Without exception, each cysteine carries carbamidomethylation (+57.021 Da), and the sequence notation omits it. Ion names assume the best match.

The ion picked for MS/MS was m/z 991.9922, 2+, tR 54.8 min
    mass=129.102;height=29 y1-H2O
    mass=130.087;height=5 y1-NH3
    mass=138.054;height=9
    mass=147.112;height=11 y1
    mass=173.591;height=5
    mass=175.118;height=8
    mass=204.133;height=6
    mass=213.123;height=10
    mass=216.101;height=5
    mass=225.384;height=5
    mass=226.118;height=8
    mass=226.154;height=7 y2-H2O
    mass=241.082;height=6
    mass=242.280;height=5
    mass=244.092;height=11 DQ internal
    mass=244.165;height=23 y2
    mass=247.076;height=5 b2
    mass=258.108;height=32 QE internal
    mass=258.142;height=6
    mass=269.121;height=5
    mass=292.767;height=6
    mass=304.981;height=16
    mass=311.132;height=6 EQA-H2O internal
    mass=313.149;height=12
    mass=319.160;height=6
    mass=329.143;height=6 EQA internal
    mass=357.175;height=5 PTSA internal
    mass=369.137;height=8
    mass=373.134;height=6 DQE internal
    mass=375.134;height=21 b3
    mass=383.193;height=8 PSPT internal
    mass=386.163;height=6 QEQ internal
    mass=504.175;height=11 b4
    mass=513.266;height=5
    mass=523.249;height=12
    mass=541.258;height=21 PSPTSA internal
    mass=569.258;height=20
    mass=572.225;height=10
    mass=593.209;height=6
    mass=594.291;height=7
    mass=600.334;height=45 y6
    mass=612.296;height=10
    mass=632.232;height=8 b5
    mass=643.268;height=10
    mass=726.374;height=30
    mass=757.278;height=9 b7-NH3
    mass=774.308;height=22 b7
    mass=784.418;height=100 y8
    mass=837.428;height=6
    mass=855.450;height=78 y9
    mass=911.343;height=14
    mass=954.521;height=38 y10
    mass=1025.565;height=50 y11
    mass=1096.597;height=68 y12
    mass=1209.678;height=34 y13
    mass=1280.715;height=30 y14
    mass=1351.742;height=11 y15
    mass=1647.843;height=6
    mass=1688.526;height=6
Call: MDQEQAALAAVAPSPTSAPK, 0.99
Protein's organism: Mus musculus; Order not shown by the fragments: M1-D2, P13-S14, P15-A18

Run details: Species: Mus musculus. The sample: material: male germ cells; fraction: fraction 2. Digestion of the proteins employed trypsin. Mass spectrometer: Q Exactive HF. Fragmentation method: HCD.